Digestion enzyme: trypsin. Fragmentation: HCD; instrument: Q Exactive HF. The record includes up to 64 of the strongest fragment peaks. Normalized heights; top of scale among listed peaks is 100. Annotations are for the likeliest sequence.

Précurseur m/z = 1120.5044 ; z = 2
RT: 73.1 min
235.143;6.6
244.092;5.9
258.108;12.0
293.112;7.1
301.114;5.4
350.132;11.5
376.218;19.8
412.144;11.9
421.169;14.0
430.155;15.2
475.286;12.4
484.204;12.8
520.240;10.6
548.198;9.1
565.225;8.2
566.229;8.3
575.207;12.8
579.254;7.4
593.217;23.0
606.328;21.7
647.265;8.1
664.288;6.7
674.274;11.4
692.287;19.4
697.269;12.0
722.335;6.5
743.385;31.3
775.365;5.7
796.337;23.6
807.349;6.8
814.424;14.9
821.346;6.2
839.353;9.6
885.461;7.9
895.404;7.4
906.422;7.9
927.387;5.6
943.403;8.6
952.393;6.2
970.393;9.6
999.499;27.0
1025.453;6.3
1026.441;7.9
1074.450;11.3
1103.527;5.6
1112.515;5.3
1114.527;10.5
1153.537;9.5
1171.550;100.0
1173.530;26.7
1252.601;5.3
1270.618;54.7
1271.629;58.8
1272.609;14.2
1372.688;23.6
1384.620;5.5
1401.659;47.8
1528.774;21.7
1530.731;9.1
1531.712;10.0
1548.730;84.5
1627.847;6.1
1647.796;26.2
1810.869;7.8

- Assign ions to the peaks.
  m/z 244.09: b3
m/z 258.11: int. AGE
m/z 293.11: int. EY
m/z 301.11: b4
m/z 350.13: int. GEY
m/z 376.22: y4
m/z 412.14: b5-H2O
m/z 421.17: int. AGEY
m/z 430.16: b5
m/z 475.29: y5
m/z 565.23: a6
m/z 575.21: b6-H2O
m/z 593.22: b6
m/z 606.33: y6
m/z 664.29: a7
m/z 674.27: b7-H2O
m/z 692.29: b7
m/z 743.39: y7
m/z 814.42: y8
m/z 821.35: b8-H2O
m/z 839.35: b8
m/z 885.46: y9
m/z 952.39: b9-H2O
m/z 970.39: b9
m/z 999.50: y10
m/z 1114.53: y11
m/z 1153.54: y12-H2O
m/z 1171.55: y12
m/z 1252.60: y13-H2O
m/z 1270.62: y13
m/z 1271.63: y13 isotope
m/z 1384.62: y14-NH3
m/z 1401.66: y14
m/z 1530.73: y15-H2O
m/z 1531.71: y15-NH3
m/z 1548.73: y15
m/z 1647.80: y16
m/z 1810.87: y17

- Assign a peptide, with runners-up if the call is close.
  GDAGEYVFMVGDNAAHMVGTAK (prob. 0.99)

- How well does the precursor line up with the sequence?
  Theory gives m/z 1120.5092; the error is then -4.3 ppm.

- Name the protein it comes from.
  Exo-1,4-beta glucosidase (PBR_0352, D8DY03), residues 737 to 758.

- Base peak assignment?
  The peak at m/z 1171.550 is assigned to y12, which represents the last 12 residues (GDNAAHMVGTAK), charge 1+.

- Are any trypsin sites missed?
  No, none.